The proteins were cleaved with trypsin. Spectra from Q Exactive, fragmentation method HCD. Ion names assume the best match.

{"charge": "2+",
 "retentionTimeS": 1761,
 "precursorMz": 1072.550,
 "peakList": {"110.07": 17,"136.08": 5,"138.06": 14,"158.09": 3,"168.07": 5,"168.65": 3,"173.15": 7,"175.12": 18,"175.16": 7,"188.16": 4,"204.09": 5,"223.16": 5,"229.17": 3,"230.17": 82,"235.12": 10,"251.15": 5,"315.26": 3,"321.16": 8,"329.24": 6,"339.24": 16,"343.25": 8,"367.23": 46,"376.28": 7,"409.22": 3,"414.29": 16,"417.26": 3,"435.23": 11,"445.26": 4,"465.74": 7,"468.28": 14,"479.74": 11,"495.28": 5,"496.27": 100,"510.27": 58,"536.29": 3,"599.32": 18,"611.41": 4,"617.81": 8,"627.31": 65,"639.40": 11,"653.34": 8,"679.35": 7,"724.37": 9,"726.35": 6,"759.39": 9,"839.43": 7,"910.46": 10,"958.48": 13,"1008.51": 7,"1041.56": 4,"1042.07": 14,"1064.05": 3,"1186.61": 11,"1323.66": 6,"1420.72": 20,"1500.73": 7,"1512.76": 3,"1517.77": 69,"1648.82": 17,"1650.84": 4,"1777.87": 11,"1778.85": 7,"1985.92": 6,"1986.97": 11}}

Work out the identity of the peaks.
{"110.07": "imm(H)", "136.08": "imm(Y)", "158.09": "y1-NH3", "175.12": "y1", "223.16": "int. HI-CO", "230.17": "cleaved tag", "235.12": "int. PH", "251.15": "int. HI", "321.16": "y2-NH3", "339.24": "a1", "367.23": "b1", "409.22": "y3", "445.26": "int. PPHI", "468.28": "a2", "496.27": "b2", "510.27": "y4", "599.32": "a3", "617.81": "b8++", "627.31": "b3", "653.34": "b9++", "679.35": "int. PPHIYA", "724.37": "b4", "726.35": "y6", "759.39": "y13++", "839.43": "y7", "910.46": "y8", "958.48": "b6", "1186.61": "y10", "1323.66": "y11", "1420.72": "y12", "1500.73": "y13-NH3", "1517.77": "y13", "1648.82": "y14", "1777.87": "y15"}

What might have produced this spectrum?
[TMT6plex]-HEMPPHIYAITDTAYR, confident

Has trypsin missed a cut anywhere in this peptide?
The peptide contains none.

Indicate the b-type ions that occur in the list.
b1, b2, b3, b4, b6, b8 and b9.

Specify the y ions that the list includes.
y1, y3, y4, y6, y7, y8, y10, y11, y12, y13, y14 and y15.